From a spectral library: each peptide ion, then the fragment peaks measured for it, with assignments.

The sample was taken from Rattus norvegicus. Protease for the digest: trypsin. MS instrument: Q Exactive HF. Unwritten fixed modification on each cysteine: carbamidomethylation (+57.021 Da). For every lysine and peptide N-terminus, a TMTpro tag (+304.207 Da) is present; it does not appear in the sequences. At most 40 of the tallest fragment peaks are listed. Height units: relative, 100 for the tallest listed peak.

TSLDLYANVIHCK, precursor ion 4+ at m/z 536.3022
m/z 748.4087 (I=100) = y3
m/z 323.2248 (I=72)
m/z 721.4047 (I=66) = b4
m/z 611.3502 (I=58) = y2
m/z 136.0756 (I=52) = immonium Y
m/z 861.4926 (I=32) = y4
m/z 493.2939 (I=30) = b2
m/z 1145.6409 (I=30) = y7
m/z 110.0712 (I=27) = immonium H
m/z 1308.7045 (I=24) = y8
m/z 451.3196 (I=21) = y1
m/z 186.0872 (I=15) = internal-AN
m/z 1074.6038 (I=14) = y6
m/z 349.1505 (I=14) = internal-YAN
m/z 285.1555 (I=14) = internal-ANV
m/z 620.3575 (I=13)
m/z 834.4888 (I=12) = b5
m/z 201.1232 (I=11) = internal-SL
m/z 229.1181 (I=11) = internal-LD
m/z 839.4424 (I=8)
m/z 606.3784 (I=8) = b3
m/z 1421.7891 (I=7) = y9
m/z 448.2182 (I=7) = internal-YANV
m/z 1152.5809 (I=7)
m/z 420.2417 (I=7)
m/z 960.5619 (I=6) = y5
m/z 249.1596 (I=6)
m/z 806.4937 (I=6) = a5
m/z 305.2143 (I=6) = intact tag
m/z 186.1235 (I=6) = internal-NV-CO
m/z 214.1185 (I=5) = internal-NV
m/z 207.1127 (I=5) = internal-YA-CO
m/z 871.4775 (I=5)
m/z 1148.5675 (I=5)
m/z 588.2715 (I=5)
m/z 251.1501 (I=5) = internal-IH
m/z 235.1077 (I=4) = internal-YA
m/z 364.2516 (I=4)
m/z 985.5038 (I=4)
m/z 733.4479 (I=4)
Confidence in the match: 0.99

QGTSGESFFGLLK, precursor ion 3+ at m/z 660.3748
m/z 120.0807 (I=100) = immonium F
m/z 451.3197 (I=70) = y1
m/z 564.4037 (I=58) = y2
m/z 933.4589 (I=56) = b7-H2O
m/z 951.4697 (I=45) = b7
m/z 734.5092 (I=38) = y4
m/z 864.4376 (I=31) = b6
m/z 1098.5385 (I=24) = b8
m/z 591.3420 (I=20) = b3
m/z 1080.5276 (I=18) = b8-H2O
m/z 678.3738 (I=17) = b4
m/z 1302.6283 (I=17) = b10
m/z 735.3955 (I=16) = b5
m/z 881.5772 (I=12) = y5
m/z 1070.5435 (I=11) = a8
m/z 433.2727 (I=10) = b1
m/z 677.4872 (I=10) = y3
m/z 717.3846 (I=9) = b5-H2O
m/z 256.0927 (I=8) = internal-SGE-H2O
m/z 915.4481 (I=7)
m/z 1052.5323 (I=7)
m/z 305.2143 (I=5) = intact tag
m/z 490.2943 (I=5) = b2
m/z 846.4273 (I=5) = b6-H2O
m/z 230.1701 (I=4)
m/z 187.0713 (I=4) = internal-GE
m/z 836.4429 (I=4) = a6
m/z 207.1127 (I=4)
m/z 267.1490 (I=4)
m/z 923.4745 (I=4) = a7
m/z 450.3171 (I=4)
m/z 1245.6062 (I=4) = b9
m/z 205.0971 (I=3) = internal-FG
m/z 388.2887 (I=3)
m/z 563.4016 (I=3)
m/z 343.1247 (I=3)
m/z 274.1033 (I=3) = internal-SGE
m/z 318.1813 (I=3) = internal-FGL
m/z 828.4158 (I=3)
m/z 321.6798 (I=3)
Confidence in the match: 0.99

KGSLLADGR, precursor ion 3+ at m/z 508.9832
m/z 232.1404 (I=100) = y2
m/z 1364.7985 (I=74)
m/z 1204.6603 (I=63)
m/z 1367.8093 (I=60)
m/z 1210.6851 (I=28)
m/z 1524.9338 (I=27) = prec
m/z 1212.6915 (I=27)
m/z 1193.6620 (I=20)
m/z 1201.6610 (I=18)
m/z 1186.6378 (I=16)
m/z 110.0712 (I=14)
m/z 1232.6571 (I=13)
m/z 1133.6675 (I=13)
m/z 175.1189 (I=12) = y1
m/z 788.4249 (I=12) = y8
m/z 1208.6837 (I=11)
m/z 158.0923 (I=10) = y1-NH3
m/z 1293.8053 (I=10) = b7
m/z 1136.6781 (I=10)
m/z 497.8303 (I=9) = b4++
m/z 1240.6847 (I=8)
m/z 230.1702 (I=8)
m/z 1349.7902 (I=8)
m/z 1138.6565 (I=7)
m/z 215.1138 (I=6) = y2-NH3
m/z 323.2250 (I=6)
m/z 305.2147 (I=6) = intact tag
m/z 881.5715 (I=6) = b3
m/z 1107.7386 (I=5) = b5
m/z 966.6606 (I=5)
m/z 1235.6678 (I=5)
m/z 233.1804 (I=4)
m/z 1084.6296 (I=4)
m/z 981.5542 (I=4)
m/z 1346.7751 (I=4)
m/z 589.8917 (I=4) = b6++
m/z 451.3198 (I=4)
m/z 112.0869 (I=3) = immonium R-NH3
m/z 1242.6880 (I=3)
m/z 1392.7979 (I=3)
Confidence in the match: 0.99